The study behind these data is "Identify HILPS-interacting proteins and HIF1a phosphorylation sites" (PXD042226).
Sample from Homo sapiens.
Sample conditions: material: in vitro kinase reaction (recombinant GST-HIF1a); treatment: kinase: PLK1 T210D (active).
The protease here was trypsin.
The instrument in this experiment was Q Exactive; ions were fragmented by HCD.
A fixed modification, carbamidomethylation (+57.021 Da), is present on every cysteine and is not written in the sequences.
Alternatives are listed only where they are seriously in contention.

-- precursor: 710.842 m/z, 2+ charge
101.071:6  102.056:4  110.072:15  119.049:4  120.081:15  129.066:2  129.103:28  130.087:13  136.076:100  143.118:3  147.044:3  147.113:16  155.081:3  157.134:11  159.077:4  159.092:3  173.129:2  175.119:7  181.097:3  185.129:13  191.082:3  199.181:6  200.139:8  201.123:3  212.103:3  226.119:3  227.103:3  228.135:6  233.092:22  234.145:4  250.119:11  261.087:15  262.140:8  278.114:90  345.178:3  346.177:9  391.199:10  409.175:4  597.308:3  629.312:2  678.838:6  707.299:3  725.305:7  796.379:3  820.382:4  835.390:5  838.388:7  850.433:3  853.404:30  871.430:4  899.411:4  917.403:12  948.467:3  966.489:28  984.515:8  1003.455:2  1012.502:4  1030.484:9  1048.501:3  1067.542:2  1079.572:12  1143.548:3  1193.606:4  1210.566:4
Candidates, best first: unknown